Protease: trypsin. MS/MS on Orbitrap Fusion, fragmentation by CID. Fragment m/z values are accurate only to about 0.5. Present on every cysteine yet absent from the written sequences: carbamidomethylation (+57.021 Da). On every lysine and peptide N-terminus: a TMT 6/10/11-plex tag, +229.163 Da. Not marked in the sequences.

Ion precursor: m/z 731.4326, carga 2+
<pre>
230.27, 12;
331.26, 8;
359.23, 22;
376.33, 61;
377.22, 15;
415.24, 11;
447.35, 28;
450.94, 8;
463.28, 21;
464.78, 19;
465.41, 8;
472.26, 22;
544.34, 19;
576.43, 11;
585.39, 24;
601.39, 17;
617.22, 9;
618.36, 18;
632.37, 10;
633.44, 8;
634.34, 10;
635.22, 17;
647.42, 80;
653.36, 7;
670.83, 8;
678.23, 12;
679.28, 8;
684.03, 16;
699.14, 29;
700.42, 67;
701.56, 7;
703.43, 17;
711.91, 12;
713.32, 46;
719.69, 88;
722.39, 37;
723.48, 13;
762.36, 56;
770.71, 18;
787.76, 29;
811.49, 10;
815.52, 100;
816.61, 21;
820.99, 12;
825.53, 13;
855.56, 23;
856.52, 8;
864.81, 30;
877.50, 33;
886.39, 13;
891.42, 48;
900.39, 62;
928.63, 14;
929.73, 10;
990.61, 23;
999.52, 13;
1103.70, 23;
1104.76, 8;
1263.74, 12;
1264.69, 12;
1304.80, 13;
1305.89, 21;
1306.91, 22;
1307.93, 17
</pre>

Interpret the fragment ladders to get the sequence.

Converting the precursor at m/z 731.4326 (2+) to neutral mass gives 1460.851 Da.

y series, read from the C-terminus, beginning at water plus a proton (19.018):
y1 376.33: +357.31 = K(+229.16)
y2 463.28: +86.95 = S
y3 576.43: +113.15 = L/I
y4 647.42: +70.99 = A
y5 762.36: +114.94 = D
y6 877.50: +115.14 = D
y7 990.61: +113.11 = L/I
y8 1103.70: +113.09 = L/I
Difference between MH+ and the last y ion: 358.16 = E with the terminal +229.16

The b ladder begins at 1.007 (a proton) and is read from the N-terminus:
b1 359.23: +358.22 = E with the terminal +229.16
b2 472.26: +113.03 = L/I
b3 585.39: +113.13 = L/I
b4 700.42: +115.03 = D
b5 815.52: +115.10 = D
b6 886.39: +70.87 = A
b7 999.52: +113.13 = L/I
From: last b ion; to: whole peptide (MH+ - H2O); difference: 444.33 = a gap consistent with K(+229.16) + S

We match the spectrum to ELIDDALSK, calculated mass 1460.849 Da. These steps cannot tell L from I.

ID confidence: 99%
Assignments:
- 376.33: y1
- 463.28: y2
- 576.43: y3
- 647.42: y4
- 762.36: y5
- 877.50: y6
- 990.61: y7
- 1103.70: y8
- 359.23: b1
- 472.26: b2
- 585.39: b3
- 700.42: b4
- 815.52: b5
- 886.39: b6
- 999.52: b7
- 331.26: a1
- 722.39: p-H2O²⁺
- 377.22: y1 13C
- 701.56: b4 13C
- 816.61: b5 13C
- 1104.76: y8 13C